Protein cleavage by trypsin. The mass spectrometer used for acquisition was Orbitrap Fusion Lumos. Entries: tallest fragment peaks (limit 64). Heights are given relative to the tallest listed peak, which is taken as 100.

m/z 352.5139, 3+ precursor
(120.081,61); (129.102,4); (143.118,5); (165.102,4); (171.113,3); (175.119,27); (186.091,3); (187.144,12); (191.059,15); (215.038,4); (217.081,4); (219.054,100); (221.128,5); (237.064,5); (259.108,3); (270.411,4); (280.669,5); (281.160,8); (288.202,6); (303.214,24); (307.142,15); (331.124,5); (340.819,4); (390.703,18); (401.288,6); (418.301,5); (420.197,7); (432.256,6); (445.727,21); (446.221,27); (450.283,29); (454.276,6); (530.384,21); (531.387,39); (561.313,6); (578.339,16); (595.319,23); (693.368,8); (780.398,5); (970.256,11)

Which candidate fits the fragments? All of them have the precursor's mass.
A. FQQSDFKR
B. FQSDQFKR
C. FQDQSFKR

B
Count of matched b and y ions: 5 for A, 7 for B and 5 for C.

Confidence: 99%
Peak identities:
120.081 → F immonium
175.119 → y1
259.108 → b2-NH3
281.160 → y4-NH3²⁺
303.214 → y2
331.124 → QSD internal
390.703 → y6²⁺
445.727 → y7-H2O²⁺
446.221 → y7-NH3²⁺
450.283 → y3
561.313 → y4-NH3
578.339 → y4
693.368 → y5
780.398 → y6